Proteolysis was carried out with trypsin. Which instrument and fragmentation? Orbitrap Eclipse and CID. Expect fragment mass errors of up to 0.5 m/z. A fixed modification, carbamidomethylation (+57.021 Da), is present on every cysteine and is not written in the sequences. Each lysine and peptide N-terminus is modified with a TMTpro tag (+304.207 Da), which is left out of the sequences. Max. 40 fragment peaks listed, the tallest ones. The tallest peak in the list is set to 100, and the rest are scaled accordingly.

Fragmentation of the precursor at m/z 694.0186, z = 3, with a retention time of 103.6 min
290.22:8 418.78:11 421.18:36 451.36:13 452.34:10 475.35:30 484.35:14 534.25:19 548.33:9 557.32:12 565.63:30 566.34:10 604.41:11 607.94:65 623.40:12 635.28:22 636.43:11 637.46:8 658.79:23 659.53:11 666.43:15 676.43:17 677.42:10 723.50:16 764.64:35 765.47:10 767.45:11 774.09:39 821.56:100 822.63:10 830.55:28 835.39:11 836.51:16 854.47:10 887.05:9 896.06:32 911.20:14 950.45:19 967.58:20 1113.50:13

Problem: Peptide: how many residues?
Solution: Length: 14 residues.

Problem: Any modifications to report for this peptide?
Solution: No, there is none to report.

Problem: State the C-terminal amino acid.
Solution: Arginine [R].

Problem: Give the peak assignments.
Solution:
  290.22 y2
  421.18 y3
  534.25 y4
  635.28 y5
  835.39 y7
  950.45 y8
  1113.50 y9
  557.32 y9 2+
  604.41 b2
  767.45 b3
  854.47 b4
  967.58 b5
  623.40 b7 2+
  658.79 b8 2+
  723.50 b9 2+
  774.09 b10 2+
  830.55 b11 2+
  896.06 b12 2+
  836.51 b4-H2O
  821.56 b11-H2O 2+
  887.05 b12-H2O 2+
  636.43 y5 iso1

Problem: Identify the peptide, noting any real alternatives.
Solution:
- WLYSLYDAETLMDR (prob. 99%)